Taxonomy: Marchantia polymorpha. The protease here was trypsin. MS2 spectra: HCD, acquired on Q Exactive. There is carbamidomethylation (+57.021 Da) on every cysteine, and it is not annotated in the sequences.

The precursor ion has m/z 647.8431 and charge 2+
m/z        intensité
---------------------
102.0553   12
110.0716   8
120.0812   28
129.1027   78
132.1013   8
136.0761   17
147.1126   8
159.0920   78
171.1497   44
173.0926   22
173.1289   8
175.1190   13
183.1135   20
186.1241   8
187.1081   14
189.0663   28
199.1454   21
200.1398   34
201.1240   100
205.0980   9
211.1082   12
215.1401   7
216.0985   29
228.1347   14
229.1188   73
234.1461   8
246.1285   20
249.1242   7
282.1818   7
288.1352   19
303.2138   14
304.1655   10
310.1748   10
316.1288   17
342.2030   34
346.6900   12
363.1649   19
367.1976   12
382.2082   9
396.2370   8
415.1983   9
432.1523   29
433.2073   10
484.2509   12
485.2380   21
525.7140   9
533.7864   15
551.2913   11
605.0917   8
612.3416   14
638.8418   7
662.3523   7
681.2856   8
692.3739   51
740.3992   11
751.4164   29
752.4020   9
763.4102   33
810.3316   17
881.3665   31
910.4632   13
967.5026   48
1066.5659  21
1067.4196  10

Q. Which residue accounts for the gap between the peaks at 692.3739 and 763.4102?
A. The separation is 71.0363, consistent with alanine (A) at residue mass 71.0371.

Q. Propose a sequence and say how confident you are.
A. EVVGFAPYEKR (confidence 99%)

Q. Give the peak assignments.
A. 175.1190 -> y1; 303.2138 -> y2; 692.3739 -> y5; 346.6900 -> y5^2; 763.4102 -> y6; 382.2082 -> y6^2; 967.5026 -> y8; 484.2509 -> y8^2; 1066.5659 -> y9; 533.7864 -> y9^2; 229.1188 -> b2; 211.1082 -> b2-H2O; 310.1748 -> b3-H2O; 367.1976 -> b4-H2O; 102.0553 -> a1; 201.1240 -> a2; 638.8418 -> prec-H2O^2; 304.1655 -> int(VGF); 120.0812 -> Imm-F; 136.0761 -> Imm-Y

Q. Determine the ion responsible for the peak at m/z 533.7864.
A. You are looking at y9^2 at m/z 533.7864, which corresponds to the last 9 residues (VGFAPYEKR), charge 2+.

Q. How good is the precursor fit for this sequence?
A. m/z calculated: 647.8431. Resulting error: -0.1 ppm.